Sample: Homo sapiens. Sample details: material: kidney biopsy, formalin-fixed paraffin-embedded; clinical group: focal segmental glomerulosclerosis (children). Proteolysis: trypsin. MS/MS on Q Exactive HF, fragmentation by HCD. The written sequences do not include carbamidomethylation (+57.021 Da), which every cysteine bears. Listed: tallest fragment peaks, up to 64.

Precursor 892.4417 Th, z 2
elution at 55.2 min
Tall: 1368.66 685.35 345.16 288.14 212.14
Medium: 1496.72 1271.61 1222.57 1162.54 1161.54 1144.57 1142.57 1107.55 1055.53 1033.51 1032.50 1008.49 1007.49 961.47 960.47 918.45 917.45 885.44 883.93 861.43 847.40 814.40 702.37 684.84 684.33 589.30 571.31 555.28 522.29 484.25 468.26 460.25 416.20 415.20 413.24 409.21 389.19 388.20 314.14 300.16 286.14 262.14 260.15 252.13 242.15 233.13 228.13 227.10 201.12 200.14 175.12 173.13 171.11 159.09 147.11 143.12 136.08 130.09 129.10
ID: K[Formyl]MGAPESGLAEYLFDK
How sure: 0.90
Formula: C80H122N18O26S; Intensity explained: 59%; Species: Homo sapiens; Stretches of unproven order: K1-M2, G8-L9
Matched peaks: y1 147.11; y2 262.14; y3 409.21; y4 522.29; y5 685.35; y6 814.40; y7 885.44; y9 1055.53; y10 1142.57; y11 1271.61; y12 1368.66; y12++ 684.84; y14 1496.72; b2 288.14; b3 345.16; b4 416.20; y1-NH3 130.09; a1 129.10; a2 260.15; a4 388.20; precursor-NH3++ 883.93; int(GL-CO) 143.12; int(GL) 171.11; int(PE) 227.10; int(GLA) 242.15; immonium Y 136.08